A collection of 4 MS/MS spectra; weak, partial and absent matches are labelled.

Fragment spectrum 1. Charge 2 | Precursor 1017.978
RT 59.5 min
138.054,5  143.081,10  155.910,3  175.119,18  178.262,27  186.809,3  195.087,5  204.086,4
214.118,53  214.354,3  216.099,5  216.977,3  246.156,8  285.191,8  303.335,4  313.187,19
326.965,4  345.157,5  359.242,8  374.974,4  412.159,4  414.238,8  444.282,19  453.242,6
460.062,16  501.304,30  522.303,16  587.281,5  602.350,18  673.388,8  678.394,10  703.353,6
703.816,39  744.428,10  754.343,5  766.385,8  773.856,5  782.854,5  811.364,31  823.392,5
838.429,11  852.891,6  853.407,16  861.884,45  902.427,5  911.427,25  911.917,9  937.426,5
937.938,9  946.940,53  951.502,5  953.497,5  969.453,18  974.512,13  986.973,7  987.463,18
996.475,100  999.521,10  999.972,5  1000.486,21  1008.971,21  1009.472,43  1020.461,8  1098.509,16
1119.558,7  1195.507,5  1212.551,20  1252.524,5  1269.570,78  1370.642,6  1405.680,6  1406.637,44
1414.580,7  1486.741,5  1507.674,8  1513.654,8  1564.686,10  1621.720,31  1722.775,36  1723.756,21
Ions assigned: y(1) +R = 175.119; y(2) +A = 246.156; y(3) +L = 359.242; y(4) +Y = 522.303; y(6) +GV = 678.394; y(7) +C[Carbamidomethyl] = 838.429; y(8) +M = 969.453; y(9) +E = 1098.509; y(10) +N = 1212.551; y(11) +G = 1269.570; y(12) +H = 1406.637; y(12) 2+ = 703.816; y(13) +T = 1507.674; y(13) 2+ = 754.343; y(14) +G = 1564.686; y(14) 2+ = 782.854; y(15) +G = 1621.720; y(15) 2+ = 811.364; y(16) +T = 1722.775; y(16) 2+ = 861.884; y(17) 2+ +V = 911.427; y(18) 2+ +A = 946.940; b(1) +[Carbamyl]-V = 143.081; b(2) +A = 214.118; b(3) +V = 313.187; b(4) +T = 414.238; b(8) = 766.385; b(14) = 1414.580; b(15) +V = 1513.654; y(14)-H2O 2+ = 773.856; y(16)-H2O 2+ = 852.891; y(17)-H2O 2+ = 902.427; y(18)-H2O 2+ = 937.938; b(5)-H2O = 453.242; a(3) = 285.191; precursor-H2O 2+ = 1008.971; precursor-NH3 2+ = 1009.472; internal-HG = 195.087; internal-TGG = 216.099
Interpretation: [Carbamyl]-VAVTGGTHGNEMC[Carbamidomethyl]GVYLAR 0.85
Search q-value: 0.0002 | Taxon: Mus musculus

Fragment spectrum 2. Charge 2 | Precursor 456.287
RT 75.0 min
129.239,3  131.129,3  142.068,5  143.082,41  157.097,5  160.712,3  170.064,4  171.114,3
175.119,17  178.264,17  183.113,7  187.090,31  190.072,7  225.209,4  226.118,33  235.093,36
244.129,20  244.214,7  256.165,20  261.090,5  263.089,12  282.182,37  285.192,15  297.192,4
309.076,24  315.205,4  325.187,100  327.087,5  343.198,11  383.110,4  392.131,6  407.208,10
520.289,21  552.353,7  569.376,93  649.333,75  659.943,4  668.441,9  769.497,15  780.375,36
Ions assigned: y(1) +R = 175.119; y(5) = 569.376; y(5) 2+ = 285.192; y(6) +V = 668.441; y(7) +T = 769.497; b(1) +[Carbamyl]-V = 143.082; b(2) +T = 244.129; b(3) +V = 343.198; y(5)-NH3 = 552.353; b(2)-H2O = 226.118; b(3)-H2O = 325.187; a(3) = 315.205; internal-PAL = 282.182
Interpretation: [Carbamyl]-VTVPALLR 0.80

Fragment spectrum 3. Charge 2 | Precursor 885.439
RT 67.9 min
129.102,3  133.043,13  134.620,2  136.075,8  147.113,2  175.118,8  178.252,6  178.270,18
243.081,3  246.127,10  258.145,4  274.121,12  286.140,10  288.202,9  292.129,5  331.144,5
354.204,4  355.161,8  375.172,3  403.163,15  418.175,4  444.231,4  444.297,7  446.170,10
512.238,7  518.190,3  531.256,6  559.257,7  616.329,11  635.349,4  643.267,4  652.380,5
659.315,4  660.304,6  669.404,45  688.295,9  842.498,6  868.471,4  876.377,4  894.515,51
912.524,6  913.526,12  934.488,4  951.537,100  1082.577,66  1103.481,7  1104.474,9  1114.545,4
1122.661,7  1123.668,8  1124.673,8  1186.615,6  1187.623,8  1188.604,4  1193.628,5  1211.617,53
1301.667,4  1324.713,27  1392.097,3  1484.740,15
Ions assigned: y(1) +R = 175.118; y(2) +L = 288.202; y(4) +GV = 444.297; y(6) +PQ = 669.404; y(8) +PQ = 894.515; y(9) +G = 951.537; y(10) +M = 1082.577; y(11) +E = 1211.617; y(12) +L = 1324.713; y(13) +C[Carbamidomethyl] = 1484.740; b(3) +N[Deamidated]GI = 286.140; b(4) +C[Carbamidomethyl] = 446.170; b(5) +L = 559.257; b(6) +E = 688.295; y(6)-NH3 = 652.380; a(3) = 258.145; a(4) = 418.175; a(5) = 531.256; a(6) = 660.304; internal-IC[Carbamidomethyl]-CO = 246.127; internal-IC[Carbamidomethyl] = 274.121; internal-GIC[Carbamidomethyl] = 331.144; internal-C[Carbamidomethyl]LE = 403.163; immonium C(cam) = 133.043
Interpretation: N[Deamidated]GIC[Carbamidomethyl]LEMGPQPQGVLR 0.98
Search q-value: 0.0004 | Taxon: Mus musculus

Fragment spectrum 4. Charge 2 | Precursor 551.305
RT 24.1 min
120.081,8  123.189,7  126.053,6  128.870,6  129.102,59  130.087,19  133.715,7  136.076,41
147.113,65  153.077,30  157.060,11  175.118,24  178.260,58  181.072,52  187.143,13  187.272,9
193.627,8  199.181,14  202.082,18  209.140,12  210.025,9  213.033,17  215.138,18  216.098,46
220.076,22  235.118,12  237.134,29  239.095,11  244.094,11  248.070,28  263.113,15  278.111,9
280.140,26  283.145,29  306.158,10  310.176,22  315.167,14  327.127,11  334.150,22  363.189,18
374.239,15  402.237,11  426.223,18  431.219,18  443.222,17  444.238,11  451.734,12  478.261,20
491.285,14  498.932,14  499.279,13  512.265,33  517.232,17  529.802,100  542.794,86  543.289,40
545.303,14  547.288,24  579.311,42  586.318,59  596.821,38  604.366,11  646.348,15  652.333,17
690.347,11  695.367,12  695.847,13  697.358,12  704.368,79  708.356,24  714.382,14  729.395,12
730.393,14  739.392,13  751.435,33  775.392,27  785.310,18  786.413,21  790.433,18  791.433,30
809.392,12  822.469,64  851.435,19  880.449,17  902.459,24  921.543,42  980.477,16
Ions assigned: y(1) +K = 147.113; y(3) +SE = 363.189; y(4) +K = 491.285; y(5) +L = 604.366; y(6) +F = 751.435; y(7) +A = 822.469; y(8) +V = 921.543; b(1) +[Carbamyl]-H = 181.072; b(2) +V = 280.140; b(8) 2+ = 478.261; y(1)-H2O = 129.102; y(1)-NH3 = 130.087; a(1) = 153.077; precursor-NH3 2+ = 542.794; immonium F = 120.081
Interpretation: [Carbamyl]-HVAFLKSEK 0.85
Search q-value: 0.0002 | Taxon: Mus musculus

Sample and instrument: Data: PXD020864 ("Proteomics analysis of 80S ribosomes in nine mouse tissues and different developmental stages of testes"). Sample organism: Mus musculus. The protein sample was treated with trypsin for digestion. MS/MS on Orbitrap Fusion Lumos, fragmentation by HCD.